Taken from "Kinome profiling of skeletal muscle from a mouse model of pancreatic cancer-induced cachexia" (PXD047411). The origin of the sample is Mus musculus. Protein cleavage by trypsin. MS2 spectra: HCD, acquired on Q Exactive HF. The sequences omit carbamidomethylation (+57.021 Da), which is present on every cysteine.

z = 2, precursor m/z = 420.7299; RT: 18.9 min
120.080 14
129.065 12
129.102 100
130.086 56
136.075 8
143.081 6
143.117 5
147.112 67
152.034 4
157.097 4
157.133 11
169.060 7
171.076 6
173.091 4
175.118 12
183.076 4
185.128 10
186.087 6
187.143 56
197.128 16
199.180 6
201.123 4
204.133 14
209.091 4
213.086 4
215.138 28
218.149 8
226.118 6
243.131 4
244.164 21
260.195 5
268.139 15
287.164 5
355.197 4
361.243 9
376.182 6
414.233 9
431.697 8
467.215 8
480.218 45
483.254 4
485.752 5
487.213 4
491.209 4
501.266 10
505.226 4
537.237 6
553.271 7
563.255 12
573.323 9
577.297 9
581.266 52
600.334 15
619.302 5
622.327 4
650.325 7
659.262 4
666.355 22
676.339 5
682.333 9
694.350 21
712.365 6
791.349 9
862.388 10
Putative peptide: [Gln->pyro-Glu]-QRPDTLK
Confidence: very likely
Next best: none
Modified residues: cyclisation to pyroglutamate on the N-terminus | Elemental formula: C36H61N11O12 | Precursor mass error: -5.8 ppm | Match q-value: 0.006 | Protein's organism: Mus musculus | Measured neutral mass: 839.445 Da | Order not fixed by the main ion series: Q1-R2, P3-D4
Assignments: 129.102 (y1-18), 130.086 (y1-17), 147.112 (y1), 260.195 (y2), 268.139 (b2), 287.164 (y5^2+), 361.243 (y3), 480.218 (b4), 553.271 (a5), 563.255 (b5-18), 573.323 (y5), 581.266 (b5), 666.355 (a6), 676.339 (b6-18), 694.350 (b6)
Further peaks fit a co-eluting peptide: TLLAAGDKDGDGK, 3+, precursor 420.88. Ions: 204.133 (y2), 215.138 (b2), 376.182 (y4), 491.209 (y5), 619.302 (y6), 791.349 (y8), 862.388 (y9)